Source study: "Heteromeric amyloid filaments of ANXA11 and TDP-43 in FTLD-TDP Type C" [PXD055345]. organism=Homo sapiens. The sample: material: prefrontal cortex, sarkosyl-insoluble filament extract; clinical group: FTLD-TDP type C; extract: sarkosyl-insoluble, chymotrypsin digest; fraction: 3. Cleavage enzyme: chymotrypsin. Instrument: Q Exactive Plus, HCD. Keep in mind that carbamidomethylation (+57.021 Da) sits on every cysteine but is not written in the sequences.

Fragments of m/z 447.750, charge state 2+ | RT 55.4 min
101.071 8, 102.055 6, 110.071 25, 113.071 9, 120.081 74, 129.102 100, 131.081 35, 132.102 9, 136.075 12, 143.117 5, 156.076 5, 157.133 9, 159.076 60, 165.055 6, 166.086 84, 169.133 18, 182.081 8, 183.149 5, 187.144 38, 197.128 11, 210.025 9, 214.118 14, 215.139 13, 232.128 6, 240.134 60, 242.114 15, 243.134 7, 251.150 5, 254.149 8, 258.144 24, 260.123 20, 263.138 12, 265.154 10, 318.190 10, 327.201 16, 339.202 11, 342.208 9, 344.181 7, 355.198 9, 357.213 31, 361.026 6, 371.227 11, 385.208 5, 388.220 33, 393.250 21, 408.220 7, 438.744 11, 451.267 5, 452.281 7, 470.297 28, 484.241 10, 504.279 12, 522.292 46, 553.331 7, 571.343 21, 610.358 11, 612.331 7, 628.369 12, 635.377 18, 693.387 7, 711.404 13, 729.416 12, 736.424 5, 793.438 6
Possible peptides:
- TGTIEKVF (99%)
Molecular formula: C41H67N9O13
Calculated monoisotopic mass: 893.4858 Da
Share of listed intensity explained: 67%
Backbone bonds with an ion: 7 of 7
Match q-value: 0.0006
Measured neutral mass: 893.485 Da
Specificity: one end was not made by the enzyme
Assignments:
101.071 8 = ?, 102.055 6 = immonium E, 110.071 25 = ?, 113.071 9 = ?, 120.081 74 = immonium F, 129.102 100 = ?, 131.081 35 = a2, 132.102 9 = ?, 136.075 12 = ?, 143.117 5 = ?, 156.076 5 = ?, 157.133 9 = ?, 159.076 60 = b2, 165.055 6 = ?, 166.086 84 = y1, 169.133 18 = ?, 182.081 8 = ?, 183.149 5 = ?, 187.144 38 = int. TI-CO, 197.128 11 = int. TI-H2O, 210.025 9 = ?, 214.118 14 = ?, 215.139 13 = int. TI, 232.128 6 = a3, 240.134 60 = int. EK-H2O, 242.114 15 = b3-H2O, 243.134 7 = int. IE, 251.150 5 = ?, 254.149 8 = ?, 258.144 24 = int. EK, 260.123 20 = b3, 263.138 12 = ?, 265.154 10 = y2, 318.190 10 = y5 2+, 327.201 16 = ?, 339.202 11 = int. EKV-H2O, 342.208 9 = ?, 344.181 7 = int. TIE, 355.198 9 = b4-H2O, 357.213 31 = int. EKV, 361.026 6 = ?, 371.227 11 = int. IEK, 385.208 5 = ?, 388.220 33 = y7-H2O 2+, 393.250 21 = y3, 408.220 7 = ?, 438.744 11 = prec-H2O 2+, 451.267 5 = ?, 452.281 7 = ?, 470.297 28 = int. IEKV, 484.241 10 = b5-H2O, 504.279 12 = y4-H2O, 522.292 46 = y4, 553.331 7 = ?, 571.343 21 = ?, 610.358 11 = ?, 612.331 7 = b6-H2O, 628.369 12 = ?, 635.377 18 = y5, 693.387 7 = ?, 711.404 13 = b7-H2O, 729.416 12 = b7, 736.424 5 = y6, 793.438 6 = y7